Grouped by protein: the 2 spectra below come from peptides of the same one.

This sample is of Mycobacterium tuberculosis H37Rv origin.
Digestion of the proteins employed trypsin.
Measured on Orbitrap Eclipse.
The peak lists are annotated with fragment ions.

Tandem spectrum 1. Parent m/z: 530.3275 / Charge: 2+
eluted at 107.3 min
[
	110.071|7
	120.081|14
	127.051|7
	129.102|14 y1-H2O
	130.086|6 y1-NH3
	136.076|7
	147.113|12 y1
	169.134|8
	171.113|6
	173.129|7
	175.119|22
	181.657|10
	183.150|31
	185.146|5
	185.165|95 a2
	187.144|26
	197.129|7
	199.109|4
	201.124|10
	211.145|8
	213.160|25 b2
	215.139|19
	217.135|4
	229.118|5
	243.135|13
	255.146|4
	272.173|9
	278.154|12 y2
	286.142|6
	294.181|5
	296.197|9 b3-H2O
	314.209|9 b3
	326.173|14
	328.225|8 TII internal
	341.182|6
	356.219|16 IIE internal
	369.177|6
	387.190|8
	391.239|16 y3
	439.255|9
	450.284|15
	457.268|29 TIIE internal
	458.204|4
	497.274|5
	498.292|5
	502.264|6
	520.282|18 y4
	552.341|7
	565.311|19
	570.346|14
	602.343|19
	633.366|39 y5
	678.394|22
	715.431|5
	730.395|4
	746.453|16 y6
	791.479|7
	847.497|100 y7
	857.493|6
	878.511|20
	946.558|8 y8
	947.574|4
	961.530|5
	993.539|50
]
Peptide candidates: {"LVTIIELMK": 0.99}

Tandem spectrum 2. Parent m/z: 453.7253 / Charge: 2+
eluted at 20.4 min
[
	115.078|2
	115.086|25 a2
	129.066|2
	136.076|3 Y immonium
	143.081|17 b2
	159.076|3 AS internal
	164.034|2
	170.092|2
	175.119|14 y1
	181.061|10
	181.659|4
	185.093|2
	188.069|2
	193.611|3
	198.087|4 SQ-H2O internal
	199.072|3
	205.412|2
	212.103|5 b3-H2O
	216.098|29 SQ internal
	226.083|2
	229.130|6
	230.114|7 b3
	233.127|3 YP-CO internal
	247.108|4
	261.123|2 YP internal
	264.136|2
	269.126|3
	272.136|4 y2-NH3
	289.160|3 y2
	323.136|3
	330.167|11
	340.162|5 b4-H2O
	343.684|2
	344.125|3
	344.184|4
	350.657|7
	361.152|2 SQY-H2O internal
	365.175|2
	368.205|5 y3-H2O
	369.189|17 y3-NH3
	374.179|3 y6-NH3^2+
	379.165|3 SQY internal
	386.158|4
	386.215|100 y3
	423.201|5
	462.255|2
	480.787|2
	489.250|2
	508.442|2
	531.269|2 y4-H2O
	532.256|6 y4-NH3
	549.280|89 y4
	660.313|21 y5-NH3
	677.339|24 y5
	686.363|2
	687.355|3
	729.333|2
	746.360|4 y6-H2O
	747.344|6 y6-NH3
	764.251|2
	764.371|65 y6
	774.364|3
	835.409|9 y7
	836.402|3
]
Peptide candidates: {"AASQYPNR": 0.99}

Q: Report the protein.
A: 4-hydroxyphenylalkanoate adenylyltransferase (fadD29, P95141).

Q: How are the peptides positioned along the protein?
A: AASQYPNR (50-57), LVTIIELMK (540-548).

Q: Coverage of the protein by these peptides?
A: 3% of the sequence (17 out of 619 residues).